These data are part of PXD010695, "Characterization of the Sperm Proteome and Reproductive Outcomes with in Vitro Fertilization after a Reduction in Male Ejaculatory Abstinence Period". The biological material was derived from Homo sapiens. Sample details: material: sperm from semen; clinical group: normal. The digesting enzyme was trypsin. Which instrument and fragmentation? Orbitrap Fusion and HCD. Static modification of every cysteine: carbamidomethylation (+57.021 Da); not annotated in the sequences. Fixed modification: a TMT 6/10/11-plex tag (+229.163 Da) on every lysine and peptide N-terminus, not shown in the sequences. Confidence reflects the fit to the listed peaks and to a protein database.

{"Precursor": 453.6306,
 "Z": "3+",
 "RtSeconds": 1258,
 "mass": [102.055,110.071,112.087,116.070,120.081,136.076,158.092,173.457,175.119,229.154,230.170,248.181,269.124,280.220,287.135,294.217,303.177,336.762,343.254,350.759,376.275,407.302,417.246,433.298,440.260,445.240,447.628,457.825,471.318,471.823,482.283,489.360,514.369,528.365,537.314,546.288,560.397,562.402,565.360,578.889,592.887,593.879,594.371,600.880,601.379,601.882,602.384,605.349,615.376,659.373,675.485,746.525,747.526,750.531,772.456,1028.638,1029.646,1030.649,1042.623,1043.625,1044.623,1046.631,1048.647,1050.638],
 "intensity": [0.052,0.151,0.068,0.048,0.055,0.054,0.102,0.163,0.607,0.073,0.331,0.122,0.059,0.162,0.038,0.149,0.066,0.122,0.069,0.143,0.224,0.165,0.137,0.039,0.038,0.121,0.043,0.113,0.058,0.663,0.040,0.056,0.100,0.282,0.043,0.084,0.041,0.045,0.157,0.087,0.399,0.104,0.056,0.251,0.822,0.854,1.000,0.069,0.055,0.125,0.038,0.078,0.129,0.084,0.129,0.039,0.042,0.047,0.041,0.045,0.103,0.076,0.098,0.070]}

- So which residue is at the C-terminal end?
  Arginine (R)

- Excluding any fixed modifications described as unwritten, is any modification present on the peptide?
  None.

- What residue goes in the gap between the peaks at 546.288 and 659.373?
  Here the gap is 113.085, a match for leucine or isoleucine (L/I) with its residue mass of 113.084.

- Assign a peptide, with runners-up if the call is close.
  * KILELER - 99%

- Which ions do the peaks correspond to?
  y1+ 175.119; y3+ 417.246; y4+ 546.288; y5+ 659.373; y6+ 772.456; b1++ 294.217; b2++ 350.759; b3++ 407.302; b4++ 471.823; b5++ 528.365; b6++ 592.887; y1-NH3+ 158.092; y2-NH3+ 287.135; precursor-H2O+++ 447.628; imm E 102.055; imm R-NH3 112.087; whole tag 230.170

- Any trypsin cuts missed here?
  The enzyme failed to cut after K1, giving a count of 1.

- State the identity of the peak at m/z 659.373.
  m/z 659.373, ion y5+, the last 5 residues (LELER), charge 1+.